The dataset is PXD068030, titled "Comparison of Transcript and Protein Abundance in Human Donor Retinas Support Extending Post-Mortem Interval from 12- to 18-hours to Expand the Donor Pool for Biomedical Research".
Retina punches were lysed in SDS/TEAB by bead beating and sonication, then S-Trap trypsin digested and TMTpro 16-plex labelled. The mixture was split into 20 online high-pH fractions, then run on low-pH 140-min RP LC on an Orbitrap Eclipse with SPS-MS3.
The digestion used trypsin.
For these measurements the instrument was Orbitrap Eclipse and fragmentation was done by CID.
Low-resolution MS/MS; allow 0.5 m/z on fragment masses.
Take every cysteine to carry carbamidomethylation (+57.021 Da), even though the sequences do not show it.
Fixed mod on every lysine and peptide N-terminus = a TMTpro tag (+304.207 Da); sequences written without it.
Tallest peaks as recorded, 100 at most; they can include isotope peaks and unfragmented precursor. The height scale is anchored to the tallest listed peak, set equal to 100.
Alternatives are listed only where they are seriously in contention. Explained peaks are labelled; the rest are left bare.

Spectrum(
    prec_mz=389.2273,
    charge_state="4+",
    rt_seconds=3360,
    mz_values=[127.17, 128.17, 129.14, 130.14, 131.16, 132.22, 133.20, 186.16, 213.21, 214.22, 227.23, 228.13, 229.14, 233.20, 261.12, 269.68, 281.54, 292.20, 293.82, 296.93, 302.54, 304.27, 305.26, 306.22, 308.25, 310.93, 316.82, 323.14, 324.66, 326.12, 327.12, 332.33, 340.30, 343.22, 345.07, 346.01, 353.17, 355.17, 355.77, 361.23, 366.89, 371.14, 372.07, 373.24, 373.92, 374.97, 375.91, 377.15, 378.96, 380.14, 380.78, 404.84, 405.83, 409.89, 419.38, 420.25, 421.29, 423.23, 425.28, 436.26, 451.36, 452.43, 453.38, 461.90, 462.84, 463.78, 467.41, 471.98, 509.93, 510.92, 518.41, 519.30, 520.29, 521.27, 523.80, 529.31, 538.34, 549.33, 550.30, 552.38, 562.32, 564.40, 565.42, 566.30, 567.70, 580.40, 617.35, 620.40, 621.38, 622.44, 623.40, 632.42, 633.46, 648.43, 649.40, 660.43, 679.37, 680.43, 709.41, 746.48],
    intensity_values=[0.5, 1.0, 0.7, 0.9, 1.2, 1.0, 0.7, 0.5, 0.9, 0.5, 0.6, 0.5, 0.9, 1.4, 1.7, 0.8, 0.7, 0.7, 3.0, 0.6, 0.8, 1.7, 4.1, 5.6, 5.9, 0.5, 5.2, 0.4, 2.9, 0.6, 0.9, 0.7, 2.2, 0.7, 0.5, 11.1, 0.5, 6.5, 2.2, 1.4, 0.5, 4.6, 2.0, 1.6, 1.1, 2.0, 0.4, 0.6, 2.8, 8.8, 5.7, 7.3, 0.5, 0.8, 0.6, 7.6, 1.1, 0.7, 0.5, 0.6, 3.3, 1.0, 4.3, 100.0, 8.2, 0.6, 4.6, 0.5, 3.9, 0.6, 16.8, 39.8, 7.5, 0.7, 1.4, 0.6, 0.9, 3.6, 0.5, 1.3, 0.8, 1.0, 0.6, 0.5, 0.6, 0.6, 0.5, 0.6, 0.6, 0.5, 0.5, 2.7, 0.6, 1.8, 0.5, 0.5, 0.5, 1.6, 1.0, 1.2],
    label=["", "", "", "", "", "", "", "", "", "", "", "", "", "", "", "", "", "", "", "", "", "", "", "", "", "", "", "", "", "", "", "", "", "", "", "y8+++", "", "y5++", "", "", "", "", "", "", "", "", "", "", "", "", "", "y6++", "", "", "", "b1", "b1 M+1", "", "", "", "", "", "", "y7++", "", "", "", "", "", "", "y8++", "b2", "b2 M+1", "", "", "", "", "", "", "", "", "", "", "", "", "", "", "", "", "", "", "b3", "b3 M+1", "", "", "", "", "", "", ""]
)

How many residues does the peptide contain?
A total of 10 residues.

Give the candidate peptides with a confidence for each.
DVINVFHHLR (confidence 0.98)

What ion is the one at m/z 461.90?
The signal at m/z 461.90 is annotated y7++: the last 7 residues (NVFHHLR), charge 2+.

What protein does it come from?
Cyclin-L1 (CCNL1, Q9UK58), residues 148 to 157.